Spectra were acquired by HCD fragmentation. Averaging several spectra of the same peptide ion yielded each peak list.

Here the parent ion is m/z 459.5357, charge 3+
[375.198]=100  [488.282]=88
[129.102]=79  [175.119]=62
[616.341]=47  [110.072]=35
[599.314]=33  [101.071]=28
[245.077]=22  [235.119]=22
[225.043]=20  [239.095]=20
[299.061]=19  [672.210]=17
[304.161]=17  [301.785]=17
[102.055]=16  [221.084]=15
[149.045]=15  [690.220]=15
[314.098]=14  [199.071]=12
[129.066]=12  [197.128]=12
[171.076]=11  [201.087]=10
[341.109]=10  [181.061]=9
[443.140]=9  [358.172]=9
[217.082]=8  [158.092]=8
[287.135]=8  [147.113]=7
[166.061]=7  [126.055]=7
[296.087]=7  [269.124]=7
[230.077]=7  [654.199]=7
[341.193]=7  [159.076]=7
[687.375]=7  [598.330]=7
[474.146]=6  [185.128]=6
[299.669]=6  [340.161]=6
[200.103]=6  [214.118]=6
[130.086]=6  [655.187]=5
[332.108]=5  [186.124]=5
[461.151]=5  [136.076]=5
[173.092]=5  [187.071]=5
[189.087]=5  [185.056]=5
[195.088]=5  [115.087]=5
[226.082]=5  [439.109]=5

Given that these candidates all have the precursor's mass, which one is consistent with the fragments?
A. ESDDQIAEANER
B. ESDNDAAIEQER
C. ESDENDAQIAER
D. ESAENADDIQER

C; ESDENDAQIAER. For the b and y ions, the match counts are 4 for A, 4 for B, 10 for C and 3 for D.

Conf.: almost certain, 99%
Fragment assignments:
ion	m/z
Imm-Q	101.071
a1	102.055
y1-NH3	158.092
DA-CO internal	159.076
AE-CO internal	173.092
y1	175.119
IA internal	185.128
DA internal	187.071
a2	189.087
b2-H2O	199.071
AQ internal	200.103
AE internal	201.087
b2	217.082
ND internal	230.077
DE internal	245.077
y2-NH3	287.135
y5-H2O²⁺	299.669
y2	304.161
b3-H2O	314.098
b3	332.108
y3-NH3	358.172
y3	375.198
b4-H2O	443.140
b4	461.151
DEND internal	474.146
y4	488.282
y5-H2O	598.330
y5-NH3	599.314
y5	616.341
b6-H2O	672.210
y6	687.375
b6	690.220